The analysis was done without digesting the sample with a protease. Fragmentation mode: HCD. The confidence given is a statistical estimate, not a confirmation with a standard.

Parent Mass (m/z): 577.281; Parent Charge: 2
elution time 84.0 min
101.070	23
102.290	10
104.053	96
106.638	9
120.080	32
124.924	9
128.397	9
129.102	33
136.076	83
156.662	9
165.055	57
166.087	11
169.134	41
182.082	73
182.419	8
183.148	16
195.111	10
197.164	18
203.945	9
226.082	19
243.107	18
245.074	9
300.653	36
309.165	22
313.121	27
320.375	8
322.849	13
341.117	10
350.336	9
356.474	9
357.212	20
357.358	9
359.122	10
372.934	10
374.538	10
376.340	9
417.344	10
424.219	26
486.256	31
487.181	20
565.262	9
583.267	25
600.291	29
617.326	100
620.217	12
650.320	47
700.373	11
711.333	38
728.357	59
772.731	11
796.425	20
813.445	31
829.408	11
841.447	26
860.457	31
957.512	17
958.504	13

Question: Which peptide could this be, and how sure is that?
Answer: KIDENQLMY
Estimated confidence: confident
Alternatives: none

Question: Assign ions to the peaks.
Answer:
  104.05 Imm-M
  136.08 Imm-Y
  182.08 y1
  728.36 b6
  711.33 b6-NH3
  300.65 b5++
  813.45 a7
  486.26 b4
  600.29 b5
  313.12 y2
  841.45 b7
  583.27 b5-NH3
  101.07 Imm-Q
  357.21 b3
  487.18 int(DENQ)
  359.12 int(DEN)